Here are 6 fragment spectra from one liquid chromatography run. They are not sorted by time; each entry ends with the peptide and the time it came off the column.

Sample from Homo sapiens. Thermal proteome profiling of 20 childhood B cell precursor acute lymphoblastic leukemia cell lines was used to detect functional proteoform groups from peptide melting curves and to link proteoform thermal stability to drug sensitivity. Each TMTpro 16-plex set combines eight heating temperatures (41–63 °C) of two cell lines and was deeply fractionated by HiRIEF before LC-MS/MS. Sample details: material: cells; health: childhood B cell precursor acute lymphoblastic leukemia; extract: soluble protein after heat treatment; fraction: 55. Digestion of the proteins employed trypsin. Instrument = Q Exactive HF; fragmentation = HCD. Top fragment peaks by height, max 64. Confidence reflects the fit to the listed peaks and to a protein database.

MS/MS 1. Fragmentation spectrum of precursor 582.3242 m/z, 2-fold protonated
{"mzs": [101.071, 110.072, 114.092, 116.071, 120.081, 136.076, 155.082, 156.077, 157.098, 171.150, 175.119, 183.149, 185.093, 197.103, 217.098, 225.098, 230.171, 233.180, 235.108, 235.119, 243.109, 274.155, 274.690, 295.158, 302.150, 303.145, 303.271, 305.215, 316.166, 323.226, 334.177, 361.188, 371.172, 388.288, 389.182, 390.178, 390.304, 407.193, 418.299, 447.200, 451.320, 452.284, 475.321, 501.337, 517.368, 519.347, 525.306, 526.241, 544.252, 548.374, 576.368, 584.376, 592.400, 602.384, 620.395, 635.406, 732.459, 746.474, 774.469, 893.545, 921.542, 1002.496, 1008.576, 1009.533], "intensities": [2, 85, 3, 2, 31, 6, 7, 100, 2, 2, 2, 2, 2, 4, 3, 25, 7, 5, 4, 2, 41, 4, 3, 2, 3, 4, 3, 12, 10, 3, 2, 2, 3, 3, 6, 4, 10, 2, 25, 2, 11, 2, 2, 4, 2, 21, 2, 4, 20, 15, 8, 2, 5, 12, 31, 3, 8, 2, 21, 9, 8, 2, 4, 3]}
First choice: (+304.21)-LTTPGFSH
Match probability: 99%
Fragment annotation:
110.072  immonium H
120.081  immonium F
155.082  internal PG
156.077  y1
217.098  internal FS-H2O
225.098  y2-H2O
235.108  internal FS
243.109  y2
302.150  internal PGF
305.215  tag ion
389.182  internal PGFS
390.178  y3
390.304  a1
418.299  b1
447.200  y4
501.337  b2-H2O
519.347  b2
526.241  y5-H2O
544.252  y5
592.400  a3
602.384  b3-H2O
620.395  b3
746.474  a5
774.469  b5
893.545  a6
921.542  b6
1008.576  b7
Elution time: 44.6 minutes

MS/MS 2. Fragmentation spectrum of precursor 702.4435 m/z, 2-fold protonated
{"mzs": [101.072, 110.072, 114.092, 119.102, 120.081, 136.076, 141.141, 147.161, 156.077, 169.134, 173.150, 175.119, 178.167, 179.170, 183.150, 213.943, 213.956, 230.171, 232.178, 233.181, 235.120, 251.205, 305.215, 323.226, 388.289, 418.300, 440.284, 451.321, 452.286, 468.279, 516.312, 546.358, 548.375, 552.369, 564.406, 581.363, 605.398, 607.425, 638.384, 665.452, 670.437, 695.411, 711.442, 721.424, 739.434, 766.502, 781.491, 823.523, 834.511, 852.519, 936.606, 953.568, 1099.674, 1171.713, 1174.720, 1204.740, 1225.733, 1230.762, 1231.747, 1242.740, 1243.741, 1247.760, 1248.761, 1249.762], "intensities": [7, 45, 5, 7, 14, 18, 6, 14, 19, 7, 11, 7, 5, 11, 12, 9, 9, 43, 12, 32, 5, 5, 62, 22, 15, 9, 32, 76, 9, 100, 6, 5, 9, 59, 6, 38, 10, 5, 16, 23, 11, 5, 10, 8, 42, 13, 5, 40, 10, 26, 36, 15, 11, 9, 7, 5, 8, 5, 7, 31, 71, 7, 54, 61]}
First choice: (+304.21)-YLGTITK(+304.21)
Match probability: 99%
Fragment annotation:
136.076  immonium Y
305.215  tag ion
440.284  a1
451.321  y1
468.279  b1
552.369  y2
581.363  b2
638.384  b3
665.452  y3
711.442  a4
721.424  b4-H2O
739.434  b4
766.502  y4
823.523  y5
834.511  b5-H2O
852.519  b5
936.606  y6
953.568  b6
Elution time: 50.1 minutes

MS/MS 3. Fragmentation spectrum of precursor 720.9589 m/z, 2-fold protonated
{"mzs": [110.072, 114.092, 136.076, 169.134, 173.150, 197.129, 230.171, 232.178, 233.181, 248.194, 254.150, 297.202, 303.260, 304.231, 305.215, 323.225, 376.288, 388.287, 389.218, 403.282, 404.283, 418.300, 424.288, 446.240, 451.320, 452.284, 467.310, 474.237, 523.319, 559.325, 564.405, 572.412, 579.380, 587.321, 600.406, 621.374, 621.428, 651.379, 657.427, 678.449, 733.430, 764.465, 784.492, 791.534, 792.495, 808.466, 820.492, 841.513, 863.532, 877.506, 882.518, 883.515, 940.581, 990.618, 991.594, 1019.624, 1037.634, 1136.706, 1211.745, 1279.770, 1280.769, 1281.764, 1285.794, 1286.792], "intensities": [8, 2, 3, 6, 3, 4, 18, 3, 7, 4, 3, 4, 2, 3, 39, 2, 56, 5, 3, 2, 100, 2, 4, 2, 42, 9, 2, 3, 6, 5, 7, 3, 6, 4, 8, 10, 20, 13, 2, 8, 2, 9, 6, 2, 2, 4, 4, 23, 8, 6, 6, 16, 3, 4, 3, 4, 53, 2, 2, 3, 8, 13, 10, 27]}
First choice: (+304.21)-VPVGYGIK(+304.21)
Match probability: 99%
Fragment annotation:
136.076  immonium Y
169.134  internal PV-CO
197.129  internal PV
254.150  internal PVG
305.215  tag ion
376.288  a1
404.283  b1
451.320  y1
474.237  internal PVGYG
564.405  y2
572.412  a3
587.321  internal PVGYGI
600.406  b3
621.428  y3
657.427  b4
784.492  y4
792.495  a5
820.492  b5
841.513  y5
877.506  b6
940.581  y6
1037.634  y7
Elution time: 52.1 minutes

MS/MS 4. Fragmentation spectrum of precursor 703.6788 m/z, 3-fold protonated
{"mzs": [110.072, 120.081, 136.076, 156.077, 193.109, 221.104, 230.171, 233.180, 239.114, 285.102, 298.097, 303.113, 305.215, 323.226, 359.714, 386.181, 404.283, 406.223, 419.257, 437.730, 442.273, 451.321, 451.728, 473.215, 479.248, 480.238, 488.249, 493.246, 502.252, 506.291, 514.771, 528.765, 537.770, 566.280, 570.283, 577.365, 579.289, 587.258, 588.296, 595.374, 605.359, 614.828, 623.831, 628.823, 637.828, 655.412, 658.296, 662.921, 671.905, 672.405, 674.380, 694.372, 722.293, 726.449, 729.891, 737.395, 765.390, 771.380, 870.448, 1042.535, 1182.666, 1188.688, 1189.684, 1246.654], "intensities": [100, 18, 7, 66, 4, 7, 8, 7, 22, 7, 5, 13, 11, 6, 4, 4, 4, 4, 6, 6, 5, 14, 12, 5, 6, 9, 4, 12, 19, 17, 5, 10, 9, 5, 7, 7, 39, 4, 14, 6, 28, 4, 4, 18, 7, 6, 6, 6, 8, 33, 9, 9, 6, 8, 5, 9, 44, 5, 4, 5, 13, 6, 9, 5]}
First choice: (+304.21)-NSVC(+57.02)HTATVIANSFM(+15.99)H
Match probability: 99%
Fragment annotation:
110.072  immonium H
120.081  immonium F
156.077  y1
239.114  y2-CH4SO
285.102  y2-H2O
298.097  internal C(+57.02)H
303.113  y2
305.215  tag ion
386.181  y3-CH4SO
419.257  b1
451.728  b5(2+)
473.215  y4-CH4SO
493.246  b6-H2O(2+)
502.252  b6(2+)
506.291  b2
528.765  b7-H2O(2+)
537.770  b7(2+)
577.365  a3
579.289  b8-H2O(2+)
587.258  y5-CH4SO
588.296  b8(2+)
605.359  b3
628.823  b9-H2O(2+)
637.828  b9(2+)
658.296  y6-CH4SO
694.372  b10(2+)
722.293  y6
729.891  b11(2+)
737.395  a4
765.390  b4
771.380  y7-CH4SO
870.448  y8-CH4SO
1042.535  y10-CH4SO
Elution time: 47.8 minutes

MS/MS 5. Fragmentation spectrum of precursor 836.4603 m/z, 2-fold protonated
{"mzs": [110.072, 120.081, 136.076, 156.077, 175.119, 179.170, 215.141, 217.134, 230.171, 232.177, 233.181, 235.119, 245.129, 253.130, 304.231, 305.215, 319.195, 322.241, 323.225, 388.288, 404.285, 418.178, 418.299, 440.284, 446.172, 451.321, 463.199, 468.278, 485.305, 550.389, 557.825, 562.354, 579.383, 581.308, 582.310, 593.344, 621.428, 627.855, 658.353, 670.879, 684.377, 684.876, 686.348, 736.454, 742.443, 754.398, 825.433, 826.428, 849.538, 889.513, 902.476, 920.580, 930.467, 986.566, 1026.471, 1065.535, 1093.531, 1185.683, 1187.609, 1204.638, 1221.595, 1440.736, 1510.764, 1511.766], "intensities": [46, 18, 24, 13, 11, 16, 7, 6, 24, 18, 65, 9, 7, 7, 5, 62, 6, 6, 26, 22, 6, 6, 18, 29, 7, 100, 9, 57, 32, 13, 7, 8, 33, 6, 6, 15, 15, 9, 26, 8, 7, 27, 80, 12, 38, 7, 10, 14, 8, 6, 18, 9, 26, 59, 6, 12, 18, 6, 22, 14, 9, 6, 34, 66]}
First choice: (+304.21)-YW(+31.99)PFYQK(+304.21)
Match probability: 90%
Fragment annotation:
120.081  immonium F
136.076  immonium Y
217.134  internal PF-CO
245.129  internal PF
305.215  tag ion
440.284  a1
451.321  y1
463.199  internal W(+31.99)PF
468.278  b1
562.354  y2-NH3
579.383  y2
658.353  a2
686.348  b2
742.443  y3
889.513  y4
902.476  a4
930.467  b4
986.566  y5
1065.535  a5
1093.531  b5
1187.609  y6-NH3
1204.638  y6
1221.595  b6
Elution time: 58.2 minutes

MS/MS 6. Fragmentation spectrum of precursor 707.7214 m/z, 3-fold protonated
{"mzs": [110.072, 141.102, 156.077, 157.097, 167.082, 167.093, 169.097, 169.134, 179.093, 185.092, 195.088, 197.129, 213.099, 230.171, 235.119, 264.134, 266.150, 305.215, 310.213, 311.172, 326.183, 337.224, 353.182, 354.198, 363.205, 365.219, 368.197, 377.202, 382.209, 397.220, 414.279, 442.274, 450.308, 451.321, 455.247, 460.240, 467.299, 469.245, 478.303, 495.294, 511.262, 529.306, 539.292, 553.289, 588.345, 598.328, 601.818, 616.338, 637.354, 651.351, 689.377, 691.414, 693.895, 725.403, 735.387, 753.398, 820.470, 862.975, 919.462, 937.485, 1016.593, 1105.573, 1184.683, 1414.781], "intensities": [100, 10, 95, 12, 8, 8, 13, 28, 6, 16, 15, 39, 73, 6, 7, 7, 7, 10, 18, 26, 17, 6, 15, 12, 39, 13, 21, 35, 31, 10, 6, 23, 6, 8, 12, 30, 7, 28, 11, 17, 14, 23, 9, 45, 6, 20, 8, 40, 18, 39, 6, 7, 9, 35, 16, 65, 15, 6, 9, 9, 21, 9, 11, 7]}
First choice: (+304.21)-HSSHPSPAPVLPVNALGH
Match probability: 99%
Fragment annotation:
110.072  immonium H
141.102  internal PA-CO
156.077  y1
157.097  internal PS-CO
167.082  internal PS-H2O
169.097  internal PA
169.134  internal PV-CO
185.092  internal PS
195.088  y2-H2O
197.129  internal PV
213.099  y2
235.119  internal HP
266.150  internal PAP
305.215  tag ion
310.213  internal PVL
311.172  internal PVN
326.183  y3
353.182  internal PSPA
354.198  y7(2+)
365.219  internal PAPV
368.197  b4-H2O(2+)
377.202  b4(2+)
382.209  internal PVNA
397.220  y4
414.279  a1
442.274  b1
460.240  b6-H2O(2+)
469.245  b6(2+)
478.303  internal PAPVL
495.294  internal PVNAL
511.262  y5
529.306  b2
553.289  b8(2+)
588.345  a3
598.328  b3-H2O
601.818  b9(2+)
616.338  b3
651.351  b10(2+)
725.403  a4
735.387  b4-H2O
753.398  b4
820.470  y8
862.975  b14(2+)
937.485  b6
1016.593  y10
1105.573  b8
1184.683  y12
1414.781  b11
Elution time: 39.2 minutes